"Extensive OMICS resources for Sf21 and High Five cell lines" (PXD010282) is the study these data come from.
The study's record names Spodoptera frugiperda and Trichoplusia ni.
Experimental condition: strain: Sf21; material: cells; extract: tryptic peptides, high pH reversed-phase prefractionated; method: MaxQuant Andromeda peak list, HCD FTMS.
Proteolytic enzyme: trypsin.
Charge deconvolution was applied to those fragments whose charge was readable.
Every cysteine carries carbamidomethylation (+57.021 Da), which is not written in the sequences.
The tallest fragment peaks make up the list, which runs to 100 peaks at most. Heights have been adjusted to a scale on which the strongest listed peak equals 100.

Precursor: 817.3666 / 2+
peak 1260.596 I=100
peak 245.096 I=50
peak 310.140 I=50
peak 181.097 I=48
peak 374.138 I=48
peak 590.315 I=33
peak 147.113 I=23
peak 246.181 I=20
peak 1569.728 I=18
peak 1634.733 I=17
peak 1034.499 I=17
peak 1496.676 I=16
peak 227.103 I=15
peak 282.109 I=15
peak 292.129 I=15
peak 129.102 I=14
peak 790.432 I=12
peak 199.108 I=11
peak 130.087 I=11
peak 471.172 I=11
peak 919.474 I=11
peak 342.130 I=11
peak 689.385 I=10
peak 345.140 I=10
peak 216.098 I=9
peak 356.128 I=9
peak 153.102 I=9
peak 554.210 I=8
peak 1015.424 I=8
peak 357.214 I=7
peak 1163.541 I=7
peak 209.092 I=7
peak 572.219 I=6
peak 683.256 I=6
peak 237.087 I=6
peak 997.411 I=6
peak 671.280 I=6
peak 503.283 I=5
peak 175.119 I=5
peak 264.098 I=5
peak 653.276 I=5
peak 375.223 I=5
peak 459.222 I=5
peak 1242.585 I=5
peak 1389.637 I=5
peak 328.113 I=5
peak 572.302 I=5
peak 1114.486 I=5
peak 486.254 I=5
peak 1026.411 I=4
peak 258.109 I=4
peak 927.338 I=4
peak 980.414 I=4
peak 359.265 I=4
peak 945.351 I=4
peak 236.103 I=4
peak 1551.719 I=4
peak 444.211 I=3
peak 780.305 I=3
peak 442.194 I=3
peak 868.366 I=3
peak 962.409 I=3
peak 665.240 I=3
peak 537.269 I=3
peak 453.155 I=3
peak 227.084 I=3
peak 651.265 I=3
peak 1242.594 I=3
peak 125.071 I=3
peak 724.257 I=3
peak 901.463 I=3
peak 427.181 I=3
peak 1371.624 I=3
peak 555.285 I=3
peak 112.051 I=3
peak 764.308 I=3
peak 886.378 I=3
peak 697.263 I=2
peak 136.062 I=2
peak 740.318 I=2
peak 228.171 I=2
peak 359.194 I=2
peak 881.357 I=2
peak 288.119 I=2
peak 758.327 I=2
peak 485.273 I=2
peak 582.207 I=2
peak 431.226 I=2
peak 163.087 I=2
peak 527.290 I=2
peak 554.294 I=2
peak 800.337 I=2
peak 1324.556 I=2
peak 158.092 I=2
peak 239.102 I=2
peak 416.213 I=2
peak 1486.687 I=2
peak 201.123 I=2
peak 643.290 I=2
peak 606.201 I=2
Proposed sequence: M(+15.99)PEPEDETVSQEVK
How sure: almost certain, 99%
Other candidates: none found
Theoretical neutral mass: 1632.7189 Da
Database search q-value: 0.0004
Protein's organism: Spodoptera frugiperda
Residues whose order the peaks leave open: none
Explained peaks:
147.113 y1
246.181 y2
375.223 y3
503.283 y4
590.315 y5
689.385 y6
790.432 y7
919.474 y8
1034.499 y9
1163.541 y10
1260.596 y11
1389.637 y12
1486.687 y13
245.096 b2
374.138 b3
945.351 b8
129.102 y1-H2O
130.087 y1-NH3
228.171 y2-H2O
357.214 y3-H2O
485.273 y4-H2O
486.254 y4-NH3
572.302 y5-H2O
901.463 y8-H2O
1242.585 y11-H2O
1371.624 y12-H2O
181.097 b2-CH4SO
227.084 b2-H2O
310.140 b3-CH4SO
356.128 b3-H2O
651.265 b6-CH4SO
780.305 b7-CH4SO
881.357 b8-CH4SO
927.338 b8-H2O
1026.411 b9-H2O
1324.556 b12-CH4SO
199.108 internal PE-CO
201.123 internal TV
209.092 internal PE-H2O
216.098 internal SQ
227.103 internal PE
258.109 internal QE
342.130 internal PED
345.140 internal SQE
416.213 internal TVSQ
444.211 internal VSQE
471.172 internal EPED
572.219 internal PEDET
697.263 internal PEPEDE